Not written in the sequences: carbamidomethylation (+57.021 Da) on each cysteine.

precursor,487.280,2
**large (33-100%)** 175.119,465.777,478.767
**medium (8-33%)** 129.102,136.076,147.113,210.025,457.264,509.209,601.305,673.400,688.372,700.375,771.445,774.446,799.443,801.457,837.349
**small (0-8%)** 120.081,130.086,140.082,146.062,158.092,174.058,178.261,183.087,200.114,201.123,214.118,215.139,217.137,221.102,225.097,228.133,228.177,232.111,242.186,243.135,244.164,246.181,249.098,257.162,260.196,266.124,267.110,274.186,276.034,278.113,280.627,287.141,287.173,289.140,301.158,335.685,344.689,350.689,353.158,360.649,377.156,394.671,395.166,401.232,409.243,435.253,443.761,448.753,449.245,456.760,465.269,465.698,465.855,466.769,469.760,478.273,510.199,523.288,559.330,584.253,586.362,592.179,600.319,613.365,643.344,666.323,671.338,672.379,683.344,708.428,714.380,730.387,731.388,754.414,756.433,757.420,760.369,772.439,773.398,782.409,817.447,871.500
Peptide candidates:
#1 (+43.01)-RTSVNVVR [80%]
Precursor neutral mass: 972.545 Da
Matched peaks: p-NH3²⁺ at 478.767, y1 at 175.119, y7 at 774.446, b7 at 799.443, b6 at 700.375, b5 at 601.305, y6 at 673.400, a7 at 771.445, y2-NH3 at 257.162, y5 at 586.362, y1-NH3 at 158.092, p-H2O²⁺ at 478.273, a6 at 672.379, b1 at 200.114, y7-H2O at 756.433, y2 at 274.186, b7-NH3 at 782.409, b6-NH3 at 683.344, b2 at 301.158, y7-NH3 at 757.420, b6²⁺ at 350.689

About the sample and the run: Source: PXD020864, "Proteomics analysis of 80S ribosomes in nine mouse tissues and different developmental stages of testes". The sample was obtained from Mus musculus. 80S monosomes isolated; proteins extracted in urea buffer, trypsin digested, desalted on tC18 Sep-Pak; nanoLC (Easy-nLC 1200, PepMap C18 trap and 25 cm analytical column) coupled to Orbitrap Fusion Lumos. The sample: material: liver; time: adult; extract: 80S ribosome (monosome) proteins. Protease: trypsin. Fragment spectra were generated by HCD and measured on Orbitrap Fusion Lumos.